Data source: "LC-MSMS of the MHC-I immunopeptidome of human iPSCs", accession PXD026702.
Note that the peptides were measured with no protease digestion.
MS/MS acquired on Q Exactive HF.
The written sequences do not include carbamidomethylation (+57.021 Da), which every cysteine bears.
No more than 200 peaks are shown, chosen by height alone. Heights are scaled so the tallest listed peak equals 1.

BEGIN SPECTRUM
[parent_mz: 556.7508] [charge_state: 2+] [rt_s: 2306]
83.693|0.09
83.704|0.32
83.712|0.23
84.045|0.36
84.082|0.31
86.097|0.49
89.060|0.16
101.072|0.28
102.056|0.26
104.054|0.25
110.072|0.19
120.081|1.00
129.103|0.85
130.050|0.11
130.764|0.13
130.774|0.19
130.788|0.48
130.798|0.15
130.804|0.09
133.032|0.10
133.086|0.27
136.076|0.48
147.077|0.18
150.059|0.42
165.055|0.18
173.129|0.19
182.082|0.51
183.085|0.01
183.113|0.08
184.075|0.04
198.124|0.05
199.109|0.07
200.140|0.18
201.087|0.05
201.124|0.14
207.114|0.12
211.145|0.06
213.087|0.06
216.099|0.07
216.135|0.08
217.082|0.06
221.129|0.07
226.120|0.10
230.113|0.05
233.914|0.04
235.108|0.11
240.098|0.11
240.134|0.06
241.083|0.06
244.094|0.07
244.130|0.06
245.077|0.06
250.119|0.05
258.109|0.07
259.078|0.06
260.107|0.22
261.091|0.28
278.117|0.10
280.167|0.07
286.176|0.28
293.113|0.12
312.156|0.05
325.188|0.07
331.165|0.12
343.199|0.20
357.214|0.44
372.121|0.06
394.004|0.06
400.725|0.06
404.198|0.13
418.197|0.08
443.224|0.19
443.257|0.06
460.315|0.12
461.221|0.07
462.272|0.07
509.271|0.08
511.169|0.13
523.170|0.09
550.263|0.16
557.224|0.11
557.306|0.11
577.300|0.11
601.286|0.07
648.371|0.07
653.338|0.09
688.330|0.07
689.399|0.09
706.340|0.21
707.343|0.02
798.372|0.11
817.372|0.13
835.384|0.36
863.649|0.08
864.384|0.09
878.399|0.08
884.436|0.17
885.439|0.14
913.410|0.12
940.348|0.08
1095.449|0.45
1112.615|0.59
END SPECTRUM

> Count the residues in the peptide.
Length: 9 residues.

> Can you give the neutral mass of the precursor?
Mass (neutral) 1111.487 Da, computed as (m/z − 1.00728) × 2.

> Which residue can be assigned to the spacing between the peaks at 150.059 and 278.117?
Gap 128.058: glutamine (Q), residue mass 128.059.

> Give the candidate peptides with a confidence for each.
FSKVDEEQM
ID confidence: near certain

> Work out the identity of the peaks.
Imm-E-H2O 84.045
Imm-K-NH3 84.082
Imm-Q 101.072
Imm-E 102.056
Imm-M 104.054
Imm-F 120.081
y1 150.059
a2 207.114
b2 235.108
y2-H2O 260.107
y2-NH3 261.091
y2 278.117
int KVD 343.199
b7++ 418.197
b4 462.272
b5 577.300
b6-H2O 688.330
b6 706.340
b6 13C 707.343
b7-H2O 817.372
b7 835.384
y7 878.399

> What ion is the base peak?
The m/z 120.081 peak is Imm-F, meaning the immonium ion of phenylalanine.

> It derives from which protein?
X-ray repair cross-complementing protein 5 (XRCC5, P13010), residues 323 to 331.